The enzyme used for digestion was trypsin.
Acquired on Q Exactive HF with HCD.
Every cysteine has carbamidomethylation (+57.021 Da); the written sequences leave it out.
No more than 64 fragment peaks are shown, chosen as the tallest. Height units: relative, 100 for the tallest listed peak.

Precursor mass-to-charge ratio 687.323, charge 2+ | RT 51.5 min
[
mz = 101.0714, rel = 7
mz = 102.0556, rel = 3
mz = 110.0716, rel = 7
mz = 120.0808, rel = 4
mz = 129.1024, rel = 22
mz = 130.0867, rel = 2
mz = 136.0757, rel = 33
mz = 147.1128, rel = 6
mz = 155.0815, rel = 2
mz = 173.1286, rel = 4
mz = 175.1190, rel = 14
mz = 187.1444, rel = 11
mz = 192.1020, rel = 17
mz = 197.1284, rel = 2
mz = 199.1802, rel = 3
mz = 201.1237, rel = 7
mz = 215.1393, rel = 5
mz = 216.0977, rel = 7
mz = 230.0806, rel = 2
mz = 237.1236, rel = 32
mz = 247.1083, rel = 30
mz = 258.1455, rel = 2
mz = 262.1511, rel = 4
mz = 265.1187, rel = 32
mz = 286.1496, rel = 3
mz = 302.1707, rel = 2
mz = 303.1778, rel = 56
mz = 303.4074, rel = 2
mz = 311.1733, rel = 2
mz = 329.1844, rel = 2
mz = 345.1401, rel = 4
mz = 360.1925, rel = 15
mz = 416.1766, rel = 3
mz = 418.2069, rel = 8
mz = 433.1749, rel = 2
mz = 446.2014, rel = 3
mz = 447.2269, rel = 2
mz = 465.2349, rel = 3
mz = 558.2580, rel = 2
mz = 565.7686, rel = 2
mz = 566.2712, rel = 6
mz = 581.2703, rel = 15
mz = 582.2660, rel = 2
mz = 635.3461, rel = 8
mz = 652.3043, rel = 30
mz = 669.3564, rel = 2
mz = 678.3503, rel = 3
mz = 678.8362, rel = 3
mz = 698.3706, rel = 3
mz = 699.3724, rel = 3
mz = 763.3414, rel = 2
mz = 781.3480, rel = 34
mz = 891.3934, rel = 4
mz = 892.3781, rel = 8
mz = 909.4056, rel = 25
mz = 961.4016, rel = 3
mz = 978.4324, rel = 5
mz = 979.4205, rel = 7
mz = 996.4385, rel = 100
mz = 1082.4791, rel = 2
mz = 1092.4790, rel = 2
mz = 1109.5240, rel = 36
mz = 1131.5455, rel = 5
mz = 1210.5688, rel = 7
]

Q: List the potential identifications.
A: YTISQEAYDQR (confident, 99%)

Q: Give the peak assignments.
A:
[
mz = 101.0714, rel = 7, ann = Imm-Q
mz = 102.0556, rel = 3, ann = Imm-E
mz = 110.0716, rel = 7, ann = unassigned
mz = 120.0808, rel = 4, ann = unassigned
mz = 129.1024, rel = 22, ann = unassigned
mz = 130.0867, rel = 2, ann = unassigned
mz = 136.0757, rel = 33, ann = Imm-Y
mz = 147.1128, rel = 6, ann = unassigned
mz = 155.0815, rel = 2, ann = unassigned
mz = 173.1286, rel = 4, ann = internal IS-CO
mz = 175.1190, rel = 14, ann = y1
mz = 187.1444, rel = 11, ann = internal TI-CO
mz = 192.1020, rel = 17, ann = unassigned
mz = 197.1284, rel = 2, ann = internal TI-H2O
mz = 199.1802, rel = 3, ann = unassigned
mz = 201.1237, rel = 7, ann = internal IS
mz = 215.1393, rel = 5, ann = internal TI
mz = 216.0977, rel = 7, ann = internal SQ
mz = 230.0806, rel = 2, ann = unassigned
mz = 237.1236, rel = 32, ann = a2
mz = 247.1083, rel = 30, ann = b2-H2O
mz = 258.1455, rel = 2, ann = unassigned
mz = 262.1511, rel = 4, ann = unassigned
mz = 265.1187, rel = 32, ann = b2
mz = 286.1496, rel = 3, ann = y2-NH3
mz = 302.1707, rel = 2, ann = internal TIS
mz = 303.1778, rel = 56, ann = y2
mz = 303.4074, rel = 2, ann = unassigned
mz = 311.1733, rel = 2, ann = internal ISQ-H2O
mz = 329.1844, rel = 2, ann = internal ISQ
mz = 345.1401, rel = 4, ann = internal SQE
mz = 360.1925, rel = 15, ann = b3-H2O
mz = 416.1766, rel = 3, ann = internal SQEA
mz = 418.2069, rel = 8, ann = y3
mz = 433.1749, rel = 2, ann = unassigned
mz = 446.2014, rel = 3, ann = y7-H2O 2+
mz = 447.2269, rel = 2, ann = b4-H2O
mz = 465.2349, rel = 3, ann = b4
mz = 558.2580, rel = 2, ann = unassigned
mz = 565.7686, rel = 2, ann = unassigned
mz = 566.2712, rel = 6, ann = unassigned
mz = 581.2703, rel = 15, ann = y4
mz = 582.2660, rel = 2, ann = unassigned
mz = 635.3461, rel = 8, ann = unassigned
mz = 652.3043, rel = 30, ann = y5
mz = 669.3564, rel = 2, ann = unassigned
mz = 678.3503, rel = 3, ann = unassigned
mz = 678.8362, rel = 3, ann = unassigned
mz = 698.3706, rel = 3, ann = unassigned
mz = 699.3724, rel = 3, ann = unassigned
mz = 763.3414, rel = 2, ann = y6-H2O
mz = 781.3480, rel = 34, ann = y6
mz = 891.3934, rel = 4, ann = y7-H2O
mz = 892.3781, rel = 8, ann = y7-NH3
mz = 909.4056, rel = 25, ann = y7
mz = 961.4016, rel = 3, ann = unassigned
mz = 978.4324, rel = 5, ann = y8-H2O
mz = 979.4205, rel = 7, ann = y8-NH3
mz = 996.4385, rel = 100, ann = y8
mz = 1082.4791, rel = 2, ann = unassigned
mz = 1092.4790, rel = 2, ann = unassigned
mz = 1109.5240, rel = 36, ann = y9
mz = 1131.5455, rel = 5, ann = unassigned
mz = 1210.5688, rel = 7, ann = y10
]

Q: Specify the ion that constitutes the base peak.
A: Identity of m/z 996.4385: y8 - the last 8 residues (SQEAYDQR), charge 1+.